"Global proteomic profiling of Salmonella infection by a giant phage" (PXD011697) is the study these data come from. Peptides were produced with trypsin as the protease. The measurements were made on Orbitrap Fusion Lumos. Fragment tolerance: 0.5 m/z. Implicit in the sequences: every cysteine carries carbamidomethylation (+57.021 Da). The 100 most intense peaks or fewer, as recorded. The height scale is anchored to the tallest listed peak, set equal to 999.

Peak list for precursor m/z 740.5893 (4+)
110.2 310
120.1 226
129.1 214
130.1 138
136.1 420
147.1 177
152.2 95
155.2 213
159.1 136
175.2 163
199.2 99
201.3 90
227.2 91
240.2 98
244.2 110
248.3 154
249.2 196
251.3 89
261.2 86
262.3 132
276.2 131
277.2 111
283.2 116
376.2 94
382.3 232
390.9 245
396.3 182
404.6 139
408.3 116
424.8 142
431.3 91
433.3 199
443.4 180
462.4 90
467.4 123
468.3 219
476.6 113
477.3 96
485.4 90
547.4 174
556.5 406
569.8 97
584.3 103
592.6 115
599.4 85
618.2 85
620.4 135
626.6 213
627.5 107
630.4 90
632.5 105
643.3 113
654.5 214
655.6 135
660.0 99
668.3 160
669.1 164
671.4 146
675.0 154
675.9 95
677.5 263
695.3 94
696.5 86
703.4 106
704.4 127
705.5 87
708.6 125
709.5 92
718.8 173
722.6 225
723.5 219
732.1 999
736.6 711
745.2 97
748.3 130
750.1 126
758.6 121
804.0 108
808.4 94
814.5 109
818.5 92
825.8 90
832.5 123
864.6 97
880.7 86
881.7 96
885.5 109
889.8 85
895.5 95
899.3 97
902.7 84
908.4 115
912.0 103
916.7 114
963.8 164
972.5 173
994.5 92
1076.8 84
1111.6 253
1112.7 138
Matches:
1. (+26.02)-KGGSEWHGSWNTYFNAPEHKDEGATK (85%)
2. another sequence or form (15%)
Monoisotopic mass: 2958.3321 Da | Precursor error: -1.4 ppm | Intensity explained: 27% | Cleavages seen: 14 of 25 | Stretches of unproven order: G2-E5, G8-T12, N15-A16, P17-E18, D21-E22, G23-A24
Assignments: immonium H 110.2, immonium F 120.1, immonium Y 136.1, y1 147.1, b1 155.2, immonium W 159.1, y2 248.3, b3-H2O 251.3, y4 376.2, b5 485.4, y10^2 556.5, y6 620.4, b6 671.4, b12^2 677.5, y13^2 722.6, y7 748.3, y14^2 804.0, b7 808.4, b14^2 832.5, y8 885.5, y19^2 1076.8, y10 1111.6, y10 M+1 1112.7